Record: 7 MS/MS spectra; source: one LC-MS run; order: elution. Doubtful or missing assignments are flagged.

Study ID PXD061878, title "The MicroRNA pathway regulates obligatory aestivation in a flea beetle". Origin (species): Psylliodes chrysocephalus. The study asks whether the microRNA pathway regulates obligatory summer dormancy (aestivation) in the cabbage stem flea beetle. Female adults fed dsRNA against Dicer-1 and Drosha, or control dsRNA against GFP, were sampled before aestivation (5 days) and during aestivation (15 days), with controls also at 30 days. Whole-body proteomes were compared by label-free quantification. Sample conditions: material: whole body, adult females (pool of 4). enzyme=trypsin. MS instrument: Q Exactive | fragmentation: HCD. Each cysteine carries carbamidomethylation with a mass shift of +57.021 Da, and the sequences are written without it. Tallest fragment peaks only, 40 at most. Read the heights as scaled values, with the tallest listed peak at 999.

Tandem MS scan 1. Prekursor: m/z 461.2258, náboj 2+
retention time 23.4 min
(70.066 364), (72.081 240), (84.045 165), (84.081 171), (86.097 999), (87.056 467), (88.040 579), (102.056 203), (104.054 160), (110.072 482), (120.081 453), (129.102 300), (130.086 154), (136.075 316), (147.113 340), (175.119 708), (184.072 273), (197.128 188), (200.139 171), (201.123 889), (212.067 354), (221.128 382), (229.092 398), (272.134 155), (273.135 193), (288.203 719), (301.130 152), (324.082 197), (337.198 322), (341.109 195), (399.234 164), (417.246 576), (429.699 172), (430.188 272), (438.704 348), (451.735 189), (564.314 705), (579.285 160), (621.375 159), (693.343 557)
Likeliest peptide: NNEFEIR
Conf.: secure, 99%
Alternatives: none in contention
Fragment ions: 175.119 -> y1+; 288.203 -> y2+; 417.246 -> y3+; 564.314 -> y4+; 229.092 -> b2+; 399.234 -> y3-H2O+; 212.067 -> b2-NH3+; 341.109 -> b3-NH3+; 87.056 -> a1+; 84.045 -> imm E-H2O; 86.097 -> imm L/I; 102.056 -> imm E; 120.081 -> imm F

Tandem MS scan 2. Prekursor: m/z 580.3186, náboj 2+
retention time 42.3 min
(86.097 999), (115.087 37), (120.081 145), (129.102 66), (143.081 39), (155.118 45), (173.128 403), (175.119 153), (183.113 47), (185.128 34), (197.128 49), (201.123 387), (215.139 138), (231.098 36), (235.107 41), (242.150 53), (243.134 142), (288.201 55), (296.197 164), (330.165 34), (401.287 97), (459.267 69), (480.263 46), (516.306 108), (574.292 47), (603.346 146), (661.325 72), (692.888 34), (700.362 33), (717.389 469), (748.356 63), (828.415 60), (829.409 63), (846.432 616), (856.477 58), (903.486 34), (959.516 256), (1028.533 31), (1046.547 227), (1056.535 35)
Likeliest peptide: LSIENSDLLR
Conf.: secure, 99%
Alternatives: none in contention
Fragment ions: 175.119 -> y1+; 288.201 -> y2+; 401.287 -> y3+; 603.346 -> y5+; 717.389 -> y6+; 846.432 -> y7+; 959.516 -> y8+; 480.263 -> y8++; 1046.547 -> y9+; 201.123 -> b2+; 700.362 -> y6-NH3+; 828.415 -> y7-H2O+; 829.409 -> y7-NH3+; 1028.533 -> y9-H2O+; 183.113 -> b2-H2O+; 296.197 -> b3-H2O+; 173.128 -> a2+; 215.139 -> internal IE-CO; 243.134 -> internal IE; 330.165 -> internal SIE; 86.097 -> imm L/I

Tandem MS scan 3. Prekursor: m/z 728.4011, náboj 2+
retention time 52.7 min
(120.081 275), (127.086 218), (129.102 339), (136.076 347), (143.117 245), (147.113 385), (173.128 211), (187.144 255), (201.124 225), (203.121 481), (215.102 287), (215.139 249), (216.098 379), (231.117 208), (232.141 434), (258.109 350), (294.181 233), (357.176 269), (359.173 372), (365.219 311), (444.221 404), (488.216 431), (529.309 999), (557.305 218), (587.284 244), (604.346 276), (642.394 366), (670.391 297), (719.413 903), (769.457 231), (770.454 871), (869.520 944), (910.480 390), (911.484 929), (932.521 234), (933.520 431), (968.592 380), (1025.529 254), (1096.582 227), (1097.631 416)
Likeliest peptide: MVQEVVQLPGISR
Conf.: secure, 99%
Alternatives: none in contention
Fragment ions: 529.309 -> y5+; 642.394 -> y6+; 770.454 -> y7+; 869.520 -> y8+; 968.592 -> y9+; 1097.631 -> y10+; 231.117 -> b2+; 359.173 -> b3+; 488.216 -> b4+; 587.284 -> b5+; 604.346 -> y11-H2O++; 910.480 -> b8-NH3+; 203.121 -> a2+; 173.128 -> internal IS-CO; 201.124 -> internal IS; 258.109 -> internal QE; 357.176 -> internal VQE

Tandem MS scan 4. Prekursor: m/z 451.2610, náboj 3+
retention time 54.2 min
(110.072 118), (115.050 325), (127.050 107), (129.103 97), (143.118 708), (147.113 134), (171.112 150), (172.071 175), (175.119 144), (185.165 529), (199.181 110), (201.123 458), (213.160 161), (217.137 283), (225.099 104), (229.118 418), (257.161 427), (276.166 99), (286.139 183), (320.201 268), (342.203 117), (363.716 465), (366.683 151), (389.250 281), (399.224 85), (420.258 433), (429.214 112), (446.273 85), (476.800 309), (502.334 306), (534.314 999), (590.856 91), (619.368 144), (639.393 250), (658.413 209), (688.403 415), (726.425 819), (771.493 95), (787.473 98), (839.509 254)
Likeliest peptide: GGGIDLISHIITR
Conf.: secure, 99%
Alternatives: none in contention
Fragment ions: 175.119 -> y1+; 276.166 -> y2+; 389.250 -> y3+; 502.334 -> y4+; 639.393 -> y5+; 320.201 -> y5++; 726.425 -> y6+; 363.716 -> y6++; 839.509 -> y7+; 420.258 -> y7++; 476.800 -> y8++; 534.314 -> y9++; 590.856 -> y10++; 619.368 -> y11++; 115.050 -> b2+; 172.071 -> b3+; 143.118 -> internal GI-CO; 171.112 -> internal GI; 201.123 -> internal IS; 225.099 -> internal SH; 229.118 -> internal ID; 286.139 -> internal GID; 342.203 -> internal IDL; 399.224 -> internal GIDL; 110.072 -> imm H

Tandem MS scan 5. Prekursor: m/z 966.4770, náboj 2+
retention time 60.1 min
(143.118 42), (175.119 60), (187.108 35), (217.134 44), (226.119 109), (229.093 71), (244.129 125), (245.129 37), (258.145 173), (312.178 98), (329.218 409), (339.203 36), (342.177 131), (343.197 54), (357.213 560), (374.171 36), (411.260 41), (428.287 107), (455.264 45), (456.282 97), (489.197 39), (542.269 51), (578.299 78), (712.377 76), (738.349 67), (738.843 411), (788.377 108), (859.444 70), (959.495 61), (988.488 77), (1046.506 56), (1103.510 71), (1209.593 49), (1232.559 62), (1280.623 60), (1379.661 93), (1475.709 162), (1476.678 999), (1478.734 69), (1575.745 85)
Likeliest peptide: IQLSESDVFEIHPDFR
Conf.: uncertain, 60%
Alternatives: none in contention
Fragment ions: 175.119 -> y1+; 1478.734 -> b13-NH3+
Probable co-eluting peptide: NNLIVVAYSPLGNPGYNK (2+), giving 229.093 -> b2+; 342.177 -> b3+; 455.264 -> b4+; 959.495 -> y9+; 1209.593 -> y11+; 1280.623 -> y12+

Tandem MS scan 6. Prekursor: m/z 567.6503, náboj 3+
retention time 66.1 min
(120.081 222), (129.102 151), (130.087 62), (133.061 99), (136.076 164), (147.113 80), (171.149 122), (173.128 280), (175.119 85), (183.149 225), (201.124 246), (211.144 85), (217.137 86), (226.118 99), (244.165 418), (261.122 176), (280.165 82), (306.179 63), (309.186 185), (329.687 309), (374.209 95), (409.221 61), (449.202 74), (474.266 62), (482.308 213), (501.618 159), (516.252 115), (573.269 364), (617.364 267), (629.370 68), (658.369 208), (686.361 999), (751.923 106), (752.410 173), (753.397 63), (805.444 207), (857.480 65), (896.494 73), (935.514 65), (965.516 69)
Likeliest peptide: (-17.03)-QGPLHGLPISTPYIPK
Conf.: probable, 90%
Alternatives: none in contention
Fragment ions: 147.113 -> y1+; 244.165 -> y2+; 617.364 -> y5+; 309.186 -> y5++; 805.444 -> y7+; 516.252 -> b5+; 686.361 -> b7+; 896.494 -> b9+; 129.102 -> y1-H2O+; 130.087 -> y1-NH3+; 965.516 -> b10-H2O+; 658.369 -> a7+; 173.128 -> internal IS-CO; 183.149 -> internal PL-CO; 201.124 -> internal IS; 211.144 -> internal PL; 261.122 -> internal PY; 374.209 -> internal PYI; 449.202 -> internal STPY; 136.076 -> imm Y

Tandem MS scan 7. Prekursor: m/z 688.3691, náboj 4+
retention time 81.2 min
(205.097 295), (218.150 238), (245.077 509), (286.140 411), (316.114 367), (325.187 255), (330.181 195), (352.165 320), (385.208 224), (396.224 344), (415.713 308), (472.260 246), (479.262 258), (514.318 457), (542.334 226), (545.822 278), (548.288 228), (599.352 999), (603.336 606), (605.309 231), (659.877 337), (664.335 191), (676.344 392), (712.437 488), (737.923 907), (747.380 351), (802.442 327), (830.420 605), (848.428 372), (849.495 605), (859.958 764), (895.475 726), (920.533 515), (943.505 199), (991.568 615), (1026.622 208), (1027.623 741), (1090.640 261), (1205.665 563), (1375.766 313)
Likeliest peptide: FGFPVGAATLADEVGIDVAAHIGPNLAK
Conf.: secure, 99%
Alternatives: none in contention
Fragment ions: 218.150 -> y2+; 542.334 -> y5+; 599.352 -> y6+; 712.437 -> y7+; 849.495 -> y8+; 920.533 -> y9+; 991.568 -> y10+; 1090.640 -> y11+; 545.822 -> y11++; 1205.665 -> y12+; 603.336 -> y12++; 659.877 -> y13++; 1375.766 -> y14+; 737.923 -> y15++; 802.442 -> y16++; 859.958 -> y17++; 895.475 -> y18++; 205.097 -> b2+; 352.165 -> b3+; 548.288 -> b5+; 605.309 -> b6+; 676.344 -> b7+; 747.380 -> b8+; 848.428 -> b9+; 830.420 -> b9-H2O+; 943.505 -> b10-H2O+; 245.077 -> internal DE; 286.140 -> internal EVG; 316.114 -> internal ADE; 325.187 -> internal PNL; 385.208 -> internal VGID; 396.224 -> internal PNLA